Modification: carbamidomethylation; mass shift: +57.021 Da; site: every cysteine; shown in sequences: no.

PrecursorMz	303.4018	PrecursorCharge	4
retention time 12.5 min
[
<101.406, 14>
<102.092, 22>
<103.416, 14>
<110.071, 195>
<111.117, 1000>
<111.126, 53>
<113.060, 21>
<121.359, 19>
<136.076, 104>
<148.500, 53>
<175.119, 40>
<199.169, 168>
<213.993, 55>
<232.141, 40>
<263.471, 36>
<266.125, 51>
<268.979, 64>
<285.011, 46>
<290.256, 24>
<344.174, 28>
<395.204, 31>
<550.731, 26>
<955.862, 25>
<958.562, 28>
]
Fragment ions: 175.119 (y1 +R), 232.141 (y2 +G), 395.204 (y3 +Y), 266.125 (b2 +HQ), 110.071 (H immonium), 136.076 (Y immonium)
Sequence: HQIHYHYGR [very high]
PTMs: none; Theoretical neutral mass: 1209.5792 Da; Explained intensity: 21%; Bond coverage: 4 of 8; Species: Homo sapiens; Precursor neutral mass: 1209.578 Da

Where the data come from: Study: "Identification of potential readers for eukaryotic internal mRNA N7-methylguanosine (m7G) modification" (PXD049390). Sampled organism(s): Homo sapiens. Enzyme: trypsin. Data were collected on Orbitrap Fusion Lumos.